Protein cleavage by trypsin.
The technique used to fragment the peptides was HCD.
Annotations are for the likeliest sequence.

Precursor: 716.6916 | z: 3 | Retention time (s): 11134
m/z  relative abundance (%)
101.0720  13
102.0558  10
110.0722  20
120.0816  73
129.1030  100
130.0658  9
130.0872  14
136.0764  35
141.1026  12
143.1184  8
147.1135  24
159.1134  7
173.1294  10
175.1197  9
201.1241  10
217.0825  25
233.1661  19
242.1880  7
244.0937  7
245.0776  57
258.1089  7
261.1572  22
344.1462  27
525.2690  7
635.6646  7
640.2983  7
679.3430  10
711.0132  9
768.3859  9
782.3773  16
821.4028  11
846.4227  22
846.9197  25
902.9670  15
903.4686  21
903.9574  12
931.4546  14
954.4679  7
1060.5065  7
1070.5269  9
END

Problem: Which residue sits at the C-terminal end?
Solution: Lysine, K.

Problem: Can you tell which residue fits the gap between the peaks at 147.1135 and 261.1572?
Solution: Gap: 114.0437 | Match: asparagine (N) | Residue mass: 114.0429

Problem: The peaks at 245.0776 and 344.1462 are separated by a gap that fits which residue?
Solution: Gap: 99.0686 | Match: valine (V) | Residue mass: 99.0684

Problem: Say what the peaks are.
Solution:
147.1135	y1 +K
261.1572	y2 +N
525.2690	y4 +TY
640.2983	y5 +D
768.3859	y6 +K
931.4546	y7 +Y
782.3773	y12^2
846.4227	y13^2 +K
902.9670	y14^2 +I
245.0776	b2 +DE
344.1462	b3 +V
129.1030	y1-H2O
130.0872	y1-NH3
1060.5065	y8-H2O
217.0825	a2
711.0132	precursor-NH3^3
242.1880	internal-IK
258.1089	internal-QE
101.0720	Imm-Q
102.0558	Imm-E
120.0816	Imm-F
136.0764	Imm-Y
846.9197	y13^2 13C
903.4686	y14^2 13C

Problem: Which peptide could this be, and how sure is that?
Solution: DEVIKEVQEFYKDTYNK (0.99)

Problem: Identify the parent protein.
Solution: CD9 antigen (CD9, P21926), residues 115 to 131.

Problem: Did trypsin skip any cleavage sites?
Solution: 2, on the C-terminal side of K5 and K12.